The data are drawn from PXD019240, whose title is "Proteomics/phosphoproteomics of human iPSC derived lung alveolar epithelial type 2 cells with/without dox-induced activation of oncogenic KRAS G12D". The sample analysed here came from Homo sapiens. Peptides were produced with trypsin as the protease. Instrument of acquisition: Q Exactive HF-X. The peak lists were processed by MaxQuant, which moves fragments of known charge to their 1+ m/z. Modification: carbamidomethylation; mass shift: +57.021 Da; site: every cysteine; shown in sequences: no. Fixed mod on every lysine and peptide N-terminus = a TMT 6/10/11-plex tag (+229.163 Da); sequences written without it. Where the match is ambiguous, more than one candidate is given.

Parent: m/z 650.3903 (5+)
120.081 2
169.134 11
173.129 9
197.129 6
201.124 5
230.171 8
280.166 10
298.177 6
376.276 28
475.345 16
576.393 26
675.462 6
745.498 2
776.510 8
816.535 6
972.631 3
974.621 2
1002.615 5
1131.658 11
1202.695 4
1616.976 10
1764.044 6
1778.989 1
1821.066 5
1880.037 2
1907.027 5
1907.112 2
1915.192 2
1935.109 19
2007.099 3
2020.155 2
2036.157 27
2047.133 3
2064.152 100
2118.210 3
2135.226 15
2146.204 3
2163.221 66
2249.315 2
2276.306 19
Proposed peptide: SKAAWEAGKFGNEVIPVTVTVK - 0.99
Elemental formula: C139[13C]16H251N31[15N]4O39
Calculated monoisotopic mass: 3246.9152 Da
Share of listed intensity explained: 95%
Bonds covered: 17 of 21
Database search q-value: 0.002
Source protein: Acetyl-CoA acetyltransferase, mitochondrial (ACAT1, P24752)
Location: 222-243
Order taken from the database: S1-A3, G8-K9, P16-V17
Peak annotations: immonium F at 120.081 | int. PV-CO at 169.134 | int. VT-CO at 173.129 | int. PV at 197.129 | int. VT at 201.124 | intact tag at 230.171 | int. PVT-H2O at 280.166 | int. PVT at 298.177 | y1 at 376.276 | y2 at 475.345 | y3 at 576.393 | y4 at 675.462 | b3 at 745.498 | y5 at 776.510 | b4 at 816.535 | y7 at 972.631 | a5 at 974.621 | b5 at 1002.615 | b6 at 1131.658 | b7 at 1202.695 | b9 at 1616.976 | b10 at 1764.044 | b11 at 1821.066 | a12 at 1907.112 | b12 at 1935.109 | a13 at 2036.157 | b13-NH3 at 2047.133 | b13 at 2064.152 | a14 at 2135.226 | b14-NH3 at 2146.204 | b14 at 2163.221 | b15 at 2276.306